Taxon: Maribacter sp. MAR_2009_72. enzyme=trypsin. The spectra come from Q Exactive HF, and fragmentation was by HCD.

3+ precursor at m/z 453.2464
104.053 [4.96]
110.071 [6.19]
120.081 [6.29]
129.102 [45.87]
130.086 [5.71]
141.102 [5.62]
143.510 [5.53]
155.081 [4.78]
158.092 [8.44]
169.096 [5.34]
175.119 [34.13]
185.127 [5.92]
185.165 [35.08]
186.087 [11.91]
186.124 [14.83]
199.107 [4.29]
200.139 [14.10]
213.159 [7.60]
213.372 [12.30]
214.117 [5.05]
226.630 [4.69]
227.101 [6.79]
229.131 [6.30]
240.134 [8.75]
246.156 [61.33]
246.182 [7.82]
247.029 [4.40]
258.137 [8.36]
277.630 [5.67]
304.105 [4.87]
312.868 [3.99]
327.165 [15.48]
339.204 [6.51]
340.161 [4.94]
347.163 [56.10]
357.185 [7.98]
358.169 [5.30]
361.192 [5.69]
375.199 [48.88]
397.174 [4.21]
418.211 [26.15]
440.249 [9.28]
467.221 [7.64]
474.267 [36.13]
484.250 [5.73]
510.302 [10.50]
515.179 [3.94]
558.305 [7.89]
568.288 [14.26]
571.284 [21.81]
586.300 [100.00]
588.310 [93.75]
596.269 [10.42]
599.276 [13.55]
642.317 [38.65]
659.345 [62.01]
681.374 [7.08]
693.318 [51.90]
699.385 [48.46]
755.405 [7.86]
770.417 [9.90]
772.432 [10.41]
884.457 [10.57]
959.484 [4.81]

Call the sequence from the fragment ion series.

From precursor m/z 453.2464 and charge 3+, the neutral mass comes to 1356.717 Da.

y series, C-terminal end first, starting from the mass of water plus a proton (19.018):
y1 175.119: +156.101 = R
y2 246.156: +71.037 = A
y3 375.199: +129.043 = E
y4 474.267: +99.068 = V
y5 588.310: +114.043 = N
y6 659.345: +71.035 = A
y7 772.432: +113.087 = L/I
Step from the final y ion to the whole peptide (MH+): 585.29 = a gap of unknown composition

With a proton (1.007) as the starting point, the b ladder from the N-terminus reads:
b ion 361.192: +360.185 = a gap of unknown composition
b ion 418.211: +57.019 = G
b ion 586.300: +168.089 = a gap (could be A + P, in either order)
b ion 699.385: +113.085 = L/I
b ion 770.417: +71.032 = A
b ion 884.457: +114.040 = N

Sequence with mass gaps: {360.185}G{168.089}LANVEAR. Mass does not tell L from I, so L stands for either.

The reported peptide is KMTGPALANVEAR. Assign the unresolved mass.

KMT accounts for the 360.185 gap (calc. 360.183).
PA accounts for the 168.089 gap (calc. 168.090).
Peptide mass: 1356.718 Da (calculated).

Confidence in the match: confident, 99%
Interpreted peaks:
ion	m/z
b6+	586.300
y5+	588.310
y6+	659.345
y2+	246.156
y3+	375.199
b7+	699.385
y6-NH3+	642.317
y4+	474.267
y1+	175.119
b4+	418.211
y5-NH3+	571.284
internal TGPA	327.165
internal NV-CO	186.124
b6-H2O+	568.288
internal AN	186.087
b9+	884.457
y7+	772.432
b8+	770.417
y1-NH3+	158.092
b5++	258.137
y3-H2O+	357.185
a6+	558.305
y7-NH3+	755.405
b7-H2O+	681.374
internal GPAL	339.204
y2-NH3+	229.131
internal AL	185.127
b3+	361.192
internal PA-CO	141.102
internal PA	169.096
y3-NH3+	358.169
internal NV	214.117
immonium M	104.053
internal GP	155.081